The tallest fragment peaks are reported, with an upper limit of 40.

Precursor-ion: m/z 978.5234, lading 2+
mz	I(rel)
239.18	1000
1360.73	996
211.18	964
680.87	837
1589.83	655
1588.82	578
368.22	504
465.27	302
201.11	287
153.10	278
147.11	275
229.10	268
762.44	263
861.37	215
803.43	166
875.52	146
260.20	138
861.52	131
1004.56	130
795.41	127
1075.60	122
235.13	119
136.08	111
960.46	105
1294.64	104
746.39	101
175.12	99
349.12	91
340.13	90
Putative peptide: (+26.02)-VLEPMPSTAEISTSGAVLK, probability 0.90
Modifications: an acetaldehyde adduct on the N-terminus
Calculated mass: 1955.0285 Da
Precursor error: +1.9 ppm
Observed mass: 1955.032 Da
Fragment ions: y1 at 147.11, internal-PM-CO at 201.11, a2 at 211.18, internal-PM at 229.10, b2 at 239.18, y2 at 260.20, b3 at 368.22, b4 at 465.27, y14^2 at 680.87, y15^2 at 746.39, y8 at 762.44, y9 at 875.52, y10 at 1004.56, y11 at 1075.60, y14 at 1360.73, y16 at 1588.82, y16 iso1 at 1589.83

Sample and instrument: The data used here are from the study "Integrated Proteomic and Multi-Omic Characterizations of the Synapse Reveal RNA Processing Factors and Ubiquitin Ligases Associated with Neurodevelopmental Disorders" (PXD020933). The study covers Homo sapiens and Mus musculus. Conditions of this sample: strain: hiPSC-derived induced neurons; material: induced neurons; time: 3 weeks; extract: postsynaptic density fraction. Protease: trypsin. Acquisition details: instrument Q Exactive, fragmentation HCD.